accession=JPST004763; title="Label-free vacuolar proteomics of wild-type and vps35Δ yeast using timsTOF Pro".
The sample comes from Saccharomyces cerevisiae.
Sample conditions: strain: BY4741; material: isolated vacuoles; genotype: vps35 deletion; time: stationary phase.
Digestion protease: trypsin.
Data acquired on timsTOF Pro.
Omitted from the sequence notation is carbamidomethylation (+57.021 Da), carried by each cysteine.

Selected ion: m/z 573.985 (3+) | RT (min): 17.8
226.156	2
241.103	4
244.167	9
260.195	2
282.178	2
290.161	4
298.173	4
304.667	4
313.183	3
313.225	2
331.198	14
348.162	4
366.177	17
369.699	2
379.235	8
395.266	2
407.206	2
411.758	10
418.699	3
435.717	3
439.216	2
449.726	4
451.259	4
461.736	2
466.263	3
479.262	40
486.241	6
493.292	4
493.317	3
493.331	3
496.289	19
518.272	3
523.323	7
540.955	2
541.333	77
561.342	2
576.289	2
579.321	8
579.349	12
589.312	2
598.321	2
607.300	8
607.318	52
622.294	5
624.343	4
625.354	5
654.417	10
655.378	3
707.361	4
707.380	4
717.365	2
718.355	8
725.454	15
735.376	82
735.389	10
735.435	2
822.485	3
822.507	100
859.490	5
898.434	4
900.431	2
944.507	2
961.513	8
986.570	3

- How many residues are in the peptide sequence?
  15 amino acid residues.

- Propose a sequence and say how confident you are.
  HLDIQQYPAIPLSPK (high)

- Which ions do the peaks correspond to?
  y2-H2O = 226.156 | y2 = 244.167 | y3-H2O = 313.183 | y3 = 331.198 | b3-H2O = 348.162 | b3 = 366.177 | internal PAIP = 379.235 | internal AIPL = 395.266 | y8++ = 411.758 | b7++ = 449.726 | b4 = 479.262 | y9++ = 493.292 | y5-H2O = 523.323 | y5 = 541.333 | a5 = 579.321 | internal PAIPLS = 579.349 | b5-H2O = 589.312 | b5 = 607.318 | y6 = 654.417 | a6 = 707.380 | b6-H2O = 717.365 | b6-NH3 = 718.355 | y7 = 725.454 | b6 = 735.376 | y8 = 822.507 | b7 = 898.434

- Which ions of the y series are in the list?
  y2, y3, y5, y6, y7, y8 and y9.